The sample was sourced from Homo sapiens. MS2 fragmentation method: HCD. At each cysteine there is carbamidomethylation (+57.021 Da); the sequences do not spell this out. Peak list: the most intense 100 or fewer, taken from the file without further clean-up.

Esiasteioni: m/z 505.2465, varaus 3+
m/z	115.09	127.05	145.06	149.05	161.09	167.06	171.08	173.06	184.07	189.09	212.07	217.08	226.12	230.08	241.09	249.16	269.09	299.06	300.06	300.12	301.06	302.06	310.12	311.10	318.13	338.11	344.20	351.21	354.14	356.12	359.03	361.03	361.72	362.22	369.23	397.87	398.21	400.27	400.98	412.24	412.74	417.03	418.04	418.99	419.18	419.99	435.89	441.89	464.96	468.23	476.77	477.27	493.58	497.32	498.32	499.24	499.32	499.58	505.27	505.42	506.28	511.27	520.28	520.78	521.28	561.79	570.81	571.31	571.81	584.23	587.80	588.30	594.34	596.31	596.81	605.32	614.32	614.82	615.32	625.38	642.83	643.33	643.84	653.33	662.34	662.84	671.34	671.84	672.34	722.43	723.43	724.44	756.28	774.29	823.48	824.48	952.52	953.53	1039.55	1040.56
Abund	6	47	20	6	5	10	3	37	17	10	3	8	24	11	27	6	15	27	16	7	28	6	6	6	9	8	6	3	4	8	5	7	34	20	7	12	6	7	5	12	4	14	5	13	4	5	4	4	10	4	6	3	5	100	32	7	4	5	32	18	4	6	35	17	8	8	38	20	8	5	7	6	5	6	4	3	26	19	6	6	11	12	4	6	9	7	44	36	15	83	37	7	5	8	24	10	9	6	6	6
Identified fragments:
mz,ion
400.27,y3
497.32,y4
249.16,y4(2+)
625.38,y5
722.43,y6
361.72,y6(2+)
823.48,y7
412.24,y7(2+)
952.52,y8
476.77,y8(2+)
1039.55,y9
520.28,y9(2+)
570.81,y10(2+)
614.32,y11(2+)
642.83,y12(2+)
671.34,y13(2+)
173.06,b2
230.08,b3
511.27,y9-H2O(2+)
561.79,y10-H2O(2+)
605.32,y11-H2O(2+)
662.34,y13-H2O(2+)
212.07,b3-H2O
269.09,b4-H2O
356.12,b5-H2O
774.29,b9-H2O
145.06,a2
499.24,p-H2O(3+)
161.09,int. ST-CO
171.08,int. ST-H2O
189.09,int. ST
217.08,int. SE
226.12,int. PQ
300.12,int. TSE-H2O
318.13,int. TSE
351.21,int. PPR
419.18,int. TSET
362.22,y6(2+)+i
412.74,y7(2+)+i
477.27,y8(2+)+i
498.32,y4+i
499.32,y4+2i
499.58,p-H2O(3+)+i
520.78,y9(2+)+i
521.28,y9(2+)+2i
571.31,y10(2+)+i
571.81,y10(2+)+2i
614.82,y11(2+)+i
615.32,y11(2+)+2i
643.33,y12(2+)+i
662.84,y13-H2O(2+)+i
671.84,y13(2+)+i
672.34,y13(2+)+2i
723.43,y6+i
724.44,y6+2i
824.48,y7+i
1040.56,y9+i
Sequence: GDGGSTSETPQPPRK, 99%
Precursor mass error: +0.5 ppm
Explained intensity: 68%
Bonds covered: 11 of 14
Protein: Mortality factor 4-like protein 1 (MORF4L1, Q9UBU8)
Organism: Homo sapiens
Precursor neutral mass: 1512.718 Da